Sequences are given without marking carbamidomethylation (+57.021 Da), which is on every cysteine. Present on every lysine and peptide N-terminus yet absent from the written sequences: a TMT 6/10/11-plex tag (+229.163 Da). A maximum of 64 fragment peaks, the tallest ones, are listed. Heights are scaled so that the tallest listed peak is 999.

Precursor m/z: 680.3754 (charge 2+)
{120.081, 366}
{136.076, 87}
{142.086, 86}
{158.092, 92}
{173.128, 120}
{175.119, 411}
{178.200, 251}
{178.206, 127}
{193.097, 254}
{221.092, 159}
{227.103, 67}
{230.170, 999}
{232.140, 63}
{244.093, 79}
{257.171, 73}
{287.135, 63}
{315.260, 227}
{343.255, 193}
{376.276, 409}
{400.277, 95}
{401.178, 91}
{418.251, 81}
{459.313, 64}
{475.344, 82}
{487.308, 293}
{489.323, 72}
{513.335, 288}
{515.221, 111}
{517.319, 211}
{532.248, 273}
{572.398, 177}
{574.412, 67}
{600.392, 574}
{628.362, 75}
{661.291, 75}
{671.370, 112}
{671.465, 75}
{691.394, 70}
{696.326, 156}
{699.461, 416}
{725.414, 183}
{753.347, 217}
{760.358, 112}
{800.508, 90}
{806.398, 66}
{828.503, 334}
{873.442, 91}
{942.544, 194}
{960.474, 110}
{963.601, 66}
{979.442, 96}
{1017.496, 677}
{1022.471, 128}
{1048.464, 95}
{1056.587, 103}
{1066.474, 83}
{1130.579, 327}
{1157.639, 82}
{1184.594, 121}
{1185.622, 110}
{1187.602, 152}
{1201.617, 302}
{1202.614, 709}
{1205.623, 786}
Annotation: {"y1 +R": 175.119, "y4 +NNE": 532.248, "y5 +E": 661.291, "y6 +V": 760.358, "y7 +L": 873.442, "y8 +S": 960.474, "y9 +G": 1017.496, "b1 +L": 343.255, "b2 +G": 400.277, "b3 +S": 487.308, "b4 +L": 600.392, "b5 +V": 699.461, "b6 +E": 828.503, "b7 +N": 942.544, "b8 +N": 1056.587, "b9 +E": 1185.622, "y1-NH3": 158.092, "y2-NH3": 287.135, "y3-NH3": 401.178, "y4-NH3": 515.221, "a1": 315.260, "a3": 459.313, "a4": 572.398, "a5": 671.465, "a6": 800.508, "a9": 1157.639, "p-H2O++": 671.370, "tag ion": 230.170}
Top candidate: LGSLVENNER (99%)
Molecular formula: C54[13C]4H99N16[15N]O20
Matched intensity: 49%
Bond coverage: 9 of 9
Species: Mus musculus
Neutral mass: 1358.736 Da
Order not fixed by the main ion series: none

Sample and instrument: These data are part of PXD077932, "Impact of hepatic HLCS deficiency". The sample comes from Mus musculus. Conditions of this sample: run type: fraction series; material: liver; genotype: Hlcs floxed; time: 24 h fasted; tmt mix: eGFP-injected control and iCre-injected Hlcs liver knockout; fraction: 1. Enzyme: trypsin. Spectra were acquired by HCD fragmentation; the instrument was Orbitrap Fusion Lumos.